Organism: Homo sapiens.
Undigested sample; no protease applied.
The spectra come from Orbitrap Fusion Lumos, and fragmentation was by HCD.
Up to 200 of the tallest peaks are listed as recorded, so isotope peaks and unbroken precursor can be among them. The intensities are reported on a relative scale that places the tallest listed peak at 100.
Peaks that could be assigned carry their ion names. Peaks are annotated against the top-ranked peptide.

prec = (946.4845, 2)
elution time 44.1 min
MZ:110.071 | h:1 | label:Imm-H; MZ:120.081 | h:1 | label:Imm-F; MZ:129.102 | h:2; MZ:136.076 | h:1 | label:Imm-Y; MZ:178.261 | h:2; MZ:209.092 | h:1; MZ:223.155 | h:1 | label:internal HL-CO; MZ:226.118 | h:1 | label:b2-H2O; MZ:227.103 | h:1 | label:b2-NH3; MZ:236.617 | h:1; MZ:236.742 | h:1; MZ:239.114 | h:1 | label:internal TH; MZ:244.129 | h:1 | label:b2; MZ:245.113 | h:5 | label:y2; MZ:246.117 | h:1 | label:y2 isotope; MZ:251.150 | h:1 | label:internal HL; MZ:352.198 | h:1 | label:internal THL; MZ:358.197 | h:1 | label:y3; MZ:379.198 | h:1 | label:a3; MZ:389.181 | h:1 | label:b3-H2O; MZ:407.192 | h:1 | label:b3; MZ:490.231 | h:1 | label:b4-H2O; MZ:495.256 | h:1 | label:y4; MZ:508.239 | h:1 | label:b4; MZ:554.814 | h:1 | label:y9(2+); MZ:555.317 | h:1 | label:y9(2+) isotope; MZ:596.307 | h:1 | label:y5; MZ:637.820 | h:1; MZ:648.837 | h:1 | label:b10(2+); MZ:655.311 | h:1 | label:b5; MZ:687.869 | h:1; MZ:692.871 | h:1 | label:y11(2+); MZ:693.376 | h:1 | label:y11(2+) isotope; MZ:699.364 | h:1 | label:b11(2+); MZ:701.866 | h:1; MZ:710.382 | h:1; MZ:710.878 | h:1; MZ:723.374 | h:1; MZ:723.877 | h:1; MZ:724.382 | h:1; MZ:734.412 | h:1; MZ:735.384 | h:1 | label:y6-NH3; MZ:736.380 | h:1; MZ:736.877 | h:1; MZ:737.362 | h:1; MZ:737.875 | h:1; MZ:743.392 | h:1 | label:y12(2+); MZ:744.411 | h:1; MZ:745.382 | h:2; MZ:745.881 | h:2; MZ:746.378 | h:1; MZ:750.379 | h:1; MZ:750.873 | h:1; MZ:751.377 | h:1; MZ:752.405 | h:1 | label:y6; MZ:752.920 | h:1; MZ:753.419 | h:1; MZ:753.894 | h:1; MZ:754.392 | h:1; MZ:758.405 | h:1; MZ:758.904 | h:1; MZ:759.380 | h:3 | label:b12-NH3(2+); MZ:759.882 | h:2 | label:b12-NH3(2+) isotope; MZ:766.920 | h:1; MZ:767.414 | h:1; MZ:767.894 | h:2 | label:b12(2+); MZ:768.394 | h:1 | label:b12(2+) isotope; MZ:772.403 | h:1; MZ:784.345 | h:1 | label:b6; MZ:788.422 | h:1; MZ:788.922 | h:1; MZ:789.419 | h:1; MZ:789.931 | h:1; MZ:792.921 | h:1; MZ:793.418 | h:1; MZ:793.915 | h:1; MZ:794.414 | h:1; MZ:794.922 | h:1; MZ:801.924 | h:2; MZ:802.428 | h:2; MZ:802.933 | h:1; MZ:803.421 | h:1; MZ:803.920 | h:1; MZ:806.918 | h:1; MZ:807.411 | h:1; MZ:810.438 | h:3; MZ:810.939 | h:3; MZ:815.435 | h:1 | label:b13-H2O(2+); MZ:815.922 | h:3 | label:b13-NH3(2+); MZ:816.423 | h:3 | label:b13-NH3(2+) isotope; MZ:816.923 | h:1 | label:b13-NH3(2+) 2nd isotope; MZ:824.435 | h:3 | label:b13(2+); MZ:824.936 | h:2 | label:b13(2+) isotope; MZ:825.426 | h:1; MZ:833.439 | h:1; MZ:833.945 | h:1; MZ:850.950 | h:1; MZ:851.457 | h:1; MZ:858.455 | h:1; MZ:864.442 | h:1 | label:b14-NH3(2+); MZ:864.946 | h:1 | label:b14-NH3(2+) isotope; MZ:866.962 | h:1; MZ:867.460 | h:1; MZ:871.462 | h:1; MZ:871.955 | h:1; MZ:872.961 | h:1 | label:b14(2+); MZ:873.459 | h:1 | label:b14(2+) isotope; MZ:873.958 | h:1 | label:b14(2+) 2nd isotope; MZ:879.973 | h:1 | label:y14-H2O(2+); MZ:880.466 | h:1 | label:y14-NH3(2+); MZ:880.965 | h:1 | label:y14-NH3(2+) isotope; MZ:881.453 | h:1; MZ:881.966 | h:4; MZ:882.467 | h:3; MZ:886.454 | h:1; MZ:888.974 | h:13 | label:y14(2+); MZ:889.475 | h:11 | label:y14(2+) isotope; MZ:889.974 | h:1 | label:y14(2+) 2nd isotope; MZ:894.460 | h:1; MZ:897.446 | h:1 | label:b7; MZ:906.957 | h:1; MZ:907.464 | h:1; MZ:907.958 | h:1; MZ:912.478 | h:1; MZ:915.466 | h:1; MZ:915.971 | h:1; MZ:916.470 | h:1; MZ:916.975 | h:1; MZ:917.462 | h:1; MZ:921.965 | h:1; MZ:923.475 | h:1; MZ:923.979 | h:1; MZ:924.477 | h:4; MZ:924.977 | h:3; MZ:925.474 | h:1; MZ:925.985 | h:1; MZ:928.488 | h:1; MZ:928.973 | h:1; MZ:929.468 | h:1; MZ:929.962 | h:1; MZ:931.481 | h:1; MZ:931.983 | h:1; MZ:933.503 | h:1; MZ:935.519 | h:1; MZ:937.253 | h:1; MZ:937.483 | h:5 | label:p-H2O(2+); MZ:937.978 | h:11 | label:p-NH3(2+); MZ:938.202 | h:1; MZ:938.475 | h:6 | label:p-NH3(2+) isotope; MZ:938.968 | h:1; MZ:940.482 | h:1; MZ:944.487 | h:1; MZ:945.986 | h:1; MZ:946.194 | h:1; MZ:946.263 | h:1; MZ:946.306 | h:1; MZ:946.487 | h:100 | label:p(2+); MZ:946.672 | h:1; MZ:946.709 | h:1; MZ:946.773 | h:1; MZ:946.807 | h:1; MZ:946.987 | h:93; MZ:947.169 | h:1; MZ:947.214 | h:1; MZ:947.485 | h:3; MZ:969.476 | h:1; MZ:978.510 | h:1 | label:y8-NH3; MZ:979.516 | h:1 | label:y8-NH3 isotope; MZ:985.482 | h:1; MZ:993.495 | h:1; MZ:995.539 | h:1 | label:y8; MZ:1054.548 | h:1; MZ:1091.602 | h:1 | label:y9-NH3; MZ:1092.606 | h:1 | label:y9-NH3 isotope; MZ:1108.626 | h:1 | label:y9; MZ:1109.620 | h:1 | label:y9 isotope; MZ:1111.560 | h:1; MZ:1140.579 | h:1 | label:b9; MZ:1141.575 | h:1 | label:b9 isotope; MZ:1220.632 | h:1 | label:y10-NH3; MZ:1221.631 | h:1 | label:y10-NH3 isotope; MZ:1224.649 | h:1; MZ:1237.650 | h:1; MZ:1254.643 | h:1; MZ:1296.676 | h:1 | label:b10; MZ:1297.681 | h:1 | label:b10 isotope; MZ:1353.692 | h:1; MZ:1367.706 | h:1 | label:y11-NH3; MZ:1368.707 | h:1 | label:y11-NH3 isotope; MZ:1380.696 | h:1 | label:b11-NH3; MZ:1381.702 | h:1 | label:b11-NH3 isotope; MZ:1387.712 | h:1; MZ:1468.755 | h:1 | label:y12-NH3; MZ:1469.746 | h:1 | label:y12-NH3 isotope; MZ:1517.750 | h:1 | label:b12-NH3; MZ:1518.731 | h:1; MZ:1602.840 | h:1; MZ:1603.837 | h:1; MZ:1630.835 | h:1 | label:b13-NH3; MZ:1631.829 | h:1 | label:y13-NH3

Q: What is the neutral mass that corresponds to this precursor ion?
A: 1890.954 Da [(m/z − 1.00728) × 2].

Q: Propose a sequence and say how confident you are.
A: DKYTFELSRRTHLPE (very strong, 99%)